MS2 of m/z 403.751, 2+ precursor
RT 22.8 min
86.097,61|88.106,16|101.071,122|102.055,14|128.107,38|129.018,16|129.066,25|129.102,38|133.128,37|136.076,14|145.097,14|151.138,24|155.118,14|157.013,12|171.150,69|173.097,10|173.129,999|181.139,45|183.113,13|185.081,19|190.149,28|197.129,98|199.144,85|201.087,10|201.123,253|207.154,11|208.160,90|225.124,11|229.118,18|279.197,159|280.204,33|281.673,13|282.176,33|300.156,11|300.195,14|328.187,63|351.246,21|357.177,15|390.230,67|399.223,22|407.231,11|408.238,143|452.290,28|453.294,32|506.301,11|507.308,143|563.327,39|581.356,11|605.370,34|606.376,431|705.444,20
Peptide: TVVVEAGK[+4.0251] (99%)
Species: Homo sapiens
Precursor neutral mass: 805.487 Da
Residues whose order the peaks leave open: none
Peaks accounted for: 151.138 y1+; 208.160 y2+; 279.197 y3+; 408.238 y4+; 507.308 y5+; 606.376 y6+; 705.444 y7+; 201.123 b2+; 300.195 b3+; 133.128 y1-H2O+; 190.149 y2-H2O+; 390.230 y4-H2O+; 183.113 b2-H2O+; 173.129 a2+; 101.071 int. AG-CO; 129.066 int. AG; 171.150 int. VV-CO; 199.144 int. VV; 201.087 int. EA; 229.118 int. VE; 300.156 int. VEA; 328.187 int. VVE; 357.177 int. VEAG; 399.223 int. VVEA; 102.055 imm E

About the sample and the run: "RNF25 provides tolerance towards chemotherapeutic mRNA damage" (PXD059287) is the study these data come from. Taxonomy: Homo sapiens. Recorded for this sample: strain: HAP1; material: cells; dose: 5 µM; time: 4 hours; extract: diGly (ubiquitin remnant) peptide enrichment. The proteins were cleaved with trypsin. Peptides were fragmented with HCD and the spectra were recorded on Q Exactive Plus.